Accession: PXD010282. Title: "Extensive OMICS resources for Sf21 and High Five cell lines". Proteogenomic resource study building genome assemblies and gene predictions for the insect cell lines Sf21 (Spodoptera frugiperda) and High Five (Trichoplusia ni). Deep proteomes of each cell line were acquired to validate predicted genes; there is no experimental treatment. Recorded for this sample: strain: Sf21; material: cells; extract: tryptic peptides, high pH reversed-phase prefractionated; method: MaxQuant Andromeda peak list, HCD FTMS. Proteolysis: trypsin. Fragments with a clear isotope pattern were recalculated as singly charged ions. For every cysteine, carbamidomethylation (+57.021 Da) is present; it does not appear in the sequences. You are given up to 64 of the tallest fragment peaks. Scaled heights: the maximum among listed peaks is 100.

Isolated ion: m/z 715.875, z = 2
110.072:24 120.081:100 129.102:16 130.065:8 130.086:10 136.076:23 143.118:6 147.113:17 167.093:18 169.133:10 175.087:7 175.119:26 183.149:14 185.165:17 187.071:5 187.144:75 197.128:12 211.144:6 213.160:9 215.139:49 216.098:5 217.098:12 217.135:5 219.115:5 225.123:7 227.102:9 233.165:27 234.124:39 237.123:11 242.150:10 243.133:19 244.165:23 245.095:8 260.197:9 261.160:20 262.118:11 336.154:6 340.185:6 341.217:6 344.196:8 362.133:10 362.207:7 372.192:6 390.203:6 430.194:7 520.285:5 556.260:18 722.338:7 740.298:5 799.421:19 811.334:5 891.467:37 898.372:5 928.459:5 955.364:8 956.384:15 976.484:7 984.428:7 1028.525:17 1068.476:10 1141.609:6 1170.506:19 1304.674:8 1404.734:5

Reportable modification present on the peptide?
No, nothing to report.

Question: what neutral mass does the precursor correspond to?
1429.735 Da; that is (m/z − 1.00728) times 2.

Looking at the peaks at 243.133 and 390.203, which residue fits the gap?
Peak-to-peak difference 147.070; matches phenylalanine (F), residue mass 147.068.

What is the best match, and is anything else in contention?
#1 ELFLEPEITDPK (99%)

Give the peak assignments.
* 120.081 = Imm-F
* 215.139 = a2
* 244.165 = y2
* 243.133 = b2
* 799.421 = y7
* 556.260 = PEITD internal
* 147.113 = y1
* 129.102 = y1-H2O
* 130.086 = y1-NH3
* 225.123 = b2-H2O
* 362.207 = a3
* 390.203 = b3
* 372.192 = b3-H2O
* 340.185 = LEP internal
* 928.459 = y8

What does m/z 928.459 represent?
m/z 928.459 is labelled y8, which refers to the last 8 residues (EPEITDPK), charge 1+.

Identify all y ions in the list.
y1, y2, y7 and y8.